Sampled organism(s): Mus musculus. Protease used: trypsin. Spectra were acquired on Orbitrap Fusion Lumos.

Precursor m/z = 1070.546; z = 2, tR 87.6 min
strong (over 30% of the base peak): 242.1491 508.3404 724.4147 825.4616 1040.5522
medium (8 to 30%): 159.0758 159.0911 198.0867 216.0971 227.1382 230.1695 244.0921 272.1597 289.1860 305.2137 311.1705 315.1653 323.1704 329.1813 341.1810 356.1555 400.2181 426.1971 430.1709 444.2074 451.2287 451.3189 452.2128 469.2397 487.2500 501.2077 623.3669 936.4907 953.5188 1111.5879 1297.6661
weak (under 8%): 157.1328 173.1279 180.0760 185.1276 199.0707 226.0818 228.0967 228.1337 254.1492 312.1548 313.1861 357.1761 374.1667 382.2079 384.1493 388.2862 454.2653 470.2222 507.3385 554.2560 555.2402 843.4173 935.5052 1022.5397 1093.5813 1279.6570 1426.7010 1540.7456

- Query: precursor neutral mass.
  The neutral mass is 2139.077 Da, from (m/z − 1.00728) × 2.

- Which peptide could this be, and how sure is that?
  1. SALQSINEWASQTTDGK(tmtpro), very strong, 99%

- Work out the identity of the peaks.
  int(AL-CO) = 157.13, b(2) = 159.08, imm W = 159.09, int(AL) = 185.13, int(QS-H2O) = 198.09, int(QS) = 216.10, int(NE-H2O) = 226.08, int(IN) = 228.13, int(LQ) = 242.15, int(NE) = 244.09, b(3)-H2O = 254.15, b(3) = 272.16, tag ion = 305.21, int(LQS-H2O) = 311.17, int(ALQ) = 313.19, int(SIN) = 315.17, int(LQS) = 329.18, int(INE) = 357.18, b(4)-H2O = 382.21, b(4) = 400.22, int(NEW) = 430.17, int(SINE) = 444.21, y(1) = 451.32, b(5)-H2O = 469.24, b(5)-NH3 = 470.22, b(5) = 487.25, int(NEWA) = 501.21, y(2) = 508.34, y(3) = 623.37, y(4) = 724.41, y(5) = 825.46, b(8) = 843.42, y(6)-H2O = 935.51, y(6)-NH3 = 936.49, y(6) = 953.52, y(7)-H2O = 1022.54, y(7) = 1040.55, y(8)-H2O = 1093.58, y(8) = 1111.59, y(9)-H2O = 1279.66, y(9) = 1297.67, y(10) = 1426.70, y(11) = 1540.75

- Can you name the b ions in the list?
  b2, b3, b4, b5 and b8.

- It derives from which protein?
  Serpin H1 (Serpinh1, P19324), residues 167 to 183.

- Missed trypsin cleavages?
  Missed cleavages: none.

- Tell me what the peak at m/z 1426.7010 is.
  Ion y(10) is the peak at m/z 1426.7010: the last 10 residues (EWASQTTDGK), charge 1+.